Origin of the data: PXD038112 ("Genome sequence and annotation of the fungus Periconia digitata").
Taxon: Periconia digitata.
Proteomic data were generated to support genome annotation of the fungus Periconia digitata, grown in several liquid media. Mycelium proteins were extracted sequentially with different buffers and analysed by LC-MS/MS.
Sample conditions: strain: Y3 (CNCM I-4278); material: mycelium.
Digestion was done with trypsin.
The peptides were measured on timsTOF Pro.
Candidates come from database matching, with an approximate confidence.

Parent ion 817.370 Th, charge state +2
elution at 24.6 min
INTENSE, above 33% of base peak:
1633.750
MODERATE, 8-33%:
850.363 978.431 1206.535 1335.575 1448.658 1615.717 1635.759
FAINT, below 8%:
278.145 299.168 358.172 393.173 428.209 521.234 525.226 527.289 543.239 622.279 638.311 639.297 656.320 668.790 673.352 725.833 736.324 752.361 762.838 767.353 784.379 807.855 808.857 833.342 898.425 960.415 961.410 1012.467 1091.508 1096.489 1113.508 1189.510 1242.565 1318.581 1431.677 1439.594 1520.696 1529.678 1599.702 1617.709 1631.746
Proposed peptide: NALEDLQNNTQDMK
Confidence: high
Modified residues: none
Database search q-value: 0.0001
Measured neutral mass: 1632.725 Da
Peaks accounted for:
b3 299.168
y3 393.173
b4 428.209
y4 521.234
b5-H2O 525.226
b5 543.239
y5 622.279
b6-H2O 638.311
b6-NH3 639.297
b6 656.320
y6 736.324
b7-NH3 767.353
b7 784.379
precursor-NH3++ 808.857
y7-NH3 833.342
y7 850.363
b8 898.425
y8-H2O 960.415
y8-NH3 961.410
y8 978.431
b9 1012.467
y9 1091.508
b10-NH3 1096.489
b10 1113.508
y10-NH3 1189.510
y10 1206.535
y11 1335.575
y12 1448.658